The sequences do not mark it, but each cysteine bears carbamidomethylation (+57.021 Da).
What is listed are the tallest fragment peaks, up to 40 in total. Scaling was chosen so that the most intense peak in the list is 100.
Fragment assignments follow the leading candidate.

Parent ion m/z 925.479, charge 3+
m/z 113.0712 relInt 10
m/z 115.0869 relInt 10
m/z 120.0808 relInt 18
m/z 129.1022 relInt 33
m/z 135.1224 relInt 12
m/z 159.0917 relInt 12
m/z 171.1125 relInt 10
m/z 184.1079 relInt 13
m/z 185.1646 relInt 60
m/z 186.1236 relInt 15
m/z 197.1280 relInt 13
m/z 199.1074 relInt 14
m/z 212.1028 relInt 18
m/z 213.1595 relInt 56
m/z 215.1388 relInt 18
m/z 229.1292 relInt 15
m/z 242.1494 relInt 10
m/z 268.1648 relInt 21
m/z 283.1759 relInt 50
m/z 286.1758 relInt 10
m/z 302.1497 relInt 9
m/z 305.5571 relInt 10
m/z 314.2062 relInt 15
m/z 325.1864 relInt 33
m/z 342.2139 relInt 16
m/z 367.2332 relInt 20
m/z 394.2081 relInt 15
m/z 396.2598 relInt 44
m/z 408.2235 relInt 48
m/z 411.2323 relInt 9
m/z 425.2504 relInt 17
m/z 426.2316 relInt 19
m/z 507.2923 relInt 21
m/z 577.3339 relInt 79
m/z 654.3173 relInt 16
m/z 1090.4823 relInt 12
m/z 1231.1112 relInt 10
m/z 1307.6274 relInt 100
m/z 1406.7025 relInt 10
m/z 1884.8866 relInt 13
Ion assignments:
- y5, 577.3339
- y22²⁺, 1231.1112
- b2 +VL, 213.1595
- b3 +T, 314.2062
- a2, 185.1646
- int PGK, 283.1759
- int PGKL, 396.2598
- int PTQV, 426.2316
- immonium W, 159.0917
Possible peptides: {"VLTPTQVMNRPSSISWDGLDPGKLY": "60%"}
Measured neutral mass: 2773.415 Da

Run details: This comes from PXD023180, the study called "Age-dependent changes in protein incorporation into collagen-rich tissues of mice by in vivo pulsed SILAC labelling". Organism: Mus musculus. Conditions of this sample: treatment: pulsed SILAC heavy lysine diet. Digestion of the proteins employed trypsin. Which fragmentation method? HCD.